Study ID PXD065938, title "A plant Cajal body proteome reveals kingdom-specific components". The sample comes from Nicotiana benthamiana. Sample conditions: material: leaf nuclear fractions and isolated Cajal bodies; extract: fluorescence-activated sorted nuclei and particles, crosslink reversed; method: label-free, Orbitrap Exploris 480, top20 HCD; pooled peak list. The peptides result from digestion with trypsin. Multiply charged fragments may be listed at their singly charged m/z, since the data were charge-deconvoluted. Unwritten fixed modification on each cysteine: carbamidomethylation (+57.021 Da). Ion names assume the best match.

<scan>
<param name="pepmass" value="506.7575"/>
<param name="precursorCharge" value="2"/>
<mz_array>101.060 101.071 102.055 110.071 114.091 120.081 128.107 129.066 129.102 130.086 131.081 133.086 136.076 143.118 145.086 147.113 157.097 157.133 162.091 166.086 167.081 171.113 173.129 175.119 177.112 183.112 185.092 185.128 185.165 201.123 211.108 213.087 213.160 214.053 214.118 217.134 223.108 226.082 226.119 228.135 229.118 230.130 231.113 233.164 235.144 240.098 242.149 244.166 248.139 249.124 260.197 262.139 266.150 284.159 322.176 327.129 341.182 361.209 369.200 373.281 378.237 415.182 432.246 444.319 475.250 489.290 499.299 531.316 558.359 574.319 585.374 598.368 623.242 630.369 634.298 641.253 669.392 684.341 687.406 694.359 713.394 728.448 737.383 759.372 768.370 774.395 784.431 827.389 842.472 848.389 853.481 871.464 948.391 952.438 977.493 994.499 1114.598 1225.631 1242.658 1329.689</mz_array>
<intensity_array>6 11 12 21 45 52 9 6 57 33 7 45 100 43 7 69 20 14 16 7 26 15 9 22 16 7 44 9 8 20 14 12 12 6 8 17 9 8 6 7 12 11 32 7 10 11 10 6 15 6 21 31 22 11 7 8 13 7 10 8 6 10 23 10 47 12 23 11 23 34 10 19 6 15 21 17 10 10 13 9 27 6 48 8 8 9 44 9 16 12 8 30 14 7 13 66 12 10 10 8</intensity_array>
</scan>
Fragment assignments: 147.113 is y1 | 262.139 is y2 | 361.209 is y3 | 475.250 is y4 | 574.319 is y5 | 737.383 is y6 | 129.102 is y1-H2O | 130.086 is y1-NH3 | 634.298 is b5-H2O | 848.389 is b7-H2O | 101.071 is a1 | 248.139 is a2 | 120.081 is imm(F) | 136.076 is imm(Y)
Candidate: QFYVNVDK (0.99)
Modified residues: none | Molecular formula: C47H69N11O14 | Calculated mass: 1011.5025 Da | Intensity explained: 30% | Measured neutral mass: 1011.500 Da | Residues the ladder does not order: Q1-F2